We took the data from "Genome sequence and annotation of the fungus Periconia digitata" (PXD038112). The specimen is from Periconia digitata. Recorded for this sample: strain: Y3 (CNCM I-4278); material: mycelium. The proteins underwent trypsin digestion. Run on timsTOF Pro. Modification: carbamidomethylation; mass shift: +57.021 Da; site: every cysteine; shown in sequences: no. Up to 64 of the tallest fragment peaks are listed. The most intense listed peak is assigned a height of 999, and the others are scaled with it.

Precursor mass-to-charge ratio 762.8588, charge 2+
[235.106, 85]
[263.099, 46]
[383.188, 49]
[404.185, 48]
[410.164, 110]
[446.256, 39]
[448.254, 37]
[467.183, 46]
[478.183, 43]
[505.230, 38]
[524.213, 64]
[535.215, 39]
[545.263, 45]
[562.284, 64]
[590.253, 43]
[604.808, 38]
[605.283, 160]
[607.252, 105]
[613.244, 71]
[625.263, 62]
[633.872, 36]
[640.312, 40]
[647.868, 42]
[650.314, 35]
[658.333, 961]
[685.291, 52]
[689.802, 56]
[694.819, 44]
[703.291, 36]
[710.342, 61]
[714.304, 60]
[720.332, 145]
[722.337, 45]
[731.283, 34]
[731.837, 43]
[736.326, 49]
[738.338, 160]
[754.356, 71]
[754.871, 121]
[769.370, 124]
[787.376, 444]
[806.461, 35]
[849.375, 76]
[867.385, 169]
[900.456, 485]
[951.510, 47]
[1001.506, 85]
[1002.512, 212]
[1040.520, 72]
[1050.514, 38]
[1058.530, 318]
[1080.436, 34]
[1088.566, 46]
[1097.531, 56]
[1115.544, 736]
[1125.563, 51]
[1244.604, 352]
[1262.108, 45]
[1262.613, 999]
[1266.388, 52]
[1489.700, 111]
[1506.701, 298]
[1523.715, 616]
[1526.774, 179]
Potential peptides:
1) DFFGGTLEPDGLEK - 99%
PTMs: none; Precursor error: -7.4 ppm; Matched intensity: 65%; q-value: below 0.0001; Protein: Uncharacterized protein (PDIGIT_LOCUS13086, A0A9W4XYL3); Protein positions: 386-399; Residues the ladder does not order: D1-F2, P9-D10, G11-K14
Peak labels: 1262.613 (y12) | 658.333 (y6) | 1115.544 (y11) | 900.456 (y8) | 787.376 (y7) | 1244.604 (y12-18) | 1058.530 (y10) | 867.385 (b8) | 738.338 (b7) | 720.332 (b7-18) | 769.370 (y7-18) | 410.164 (b3) | 607.252 (b6-18) | 1001.506 (y9) | 235.106 (a2) | 849.375 (b8-18) | 1040.520 (y10-18) | 524.213 (b5) | 625.263 (b6) | 710.342 (a7) | 1097.531 (y11-18) | 383.188 (PDGL internal) | 467.183 (b4) | 263.099 (b2) | 446.256 (y4)